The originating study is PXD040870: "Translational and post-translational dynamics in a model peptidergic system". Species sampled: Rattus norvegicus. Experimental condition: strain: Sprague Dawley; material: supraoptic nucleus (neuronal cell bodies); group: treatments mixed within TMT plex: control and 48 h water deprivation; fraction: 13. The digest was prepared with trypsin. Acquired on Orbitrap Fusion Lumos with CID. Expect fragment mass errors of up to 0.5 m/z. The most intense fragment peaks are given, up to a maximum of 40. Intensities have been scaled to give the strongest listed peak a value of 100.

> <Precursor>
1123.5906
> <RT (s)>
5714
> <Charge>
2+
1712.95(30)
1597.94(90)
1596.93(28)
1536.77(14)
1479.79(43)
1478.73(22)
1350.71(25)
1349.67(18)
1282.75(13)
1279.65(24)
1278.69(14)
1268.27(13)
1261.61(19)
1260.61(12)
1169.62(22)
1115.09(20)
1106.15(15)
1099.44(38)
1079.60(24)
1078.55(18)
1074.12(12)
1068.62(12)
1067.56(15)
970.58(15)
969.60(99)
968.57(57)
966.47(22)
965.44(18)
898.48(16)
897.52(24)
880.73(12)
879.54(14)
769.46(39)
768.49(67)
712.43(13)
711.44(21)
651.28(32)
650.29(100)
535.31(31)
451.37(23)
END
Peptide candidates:
  (tmtpro)-DDN(deam)SVELTVAEGPYK(tmtpro) 0.98
Modified residues: a TMTpro tag on the N-terminus, deamidation on N3 and a TMTpro tag on K15 | Error: +2.5 ppm | Backbone bonds with an ion: 10 of 14 | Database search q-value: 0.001 | Observed mass: 2245.167 Da
Marked peaks: [(451.37, "y1"), (535.31, "b2"), (650.29, "b3"), (651.28, "b3 13C"), (711.44, "y3"), (768.49, "y4"), (769.46, "y4 13C"), (879.54, "y5-H2O"), (897.52, "y5"), (898.48, "y5 13C"), (965.44, "b6"), (968.57, "y6"), (1067.56, "y7"), (1068.62, "y7 13C"), (1078.55, "b7"), (1260.61, "b9-H2O"), (1261.61, "b9-NH3"), (1278.69, "b9"), (1349.67, "b10"), (1478.73, "b11"), (1596.93, "y12")]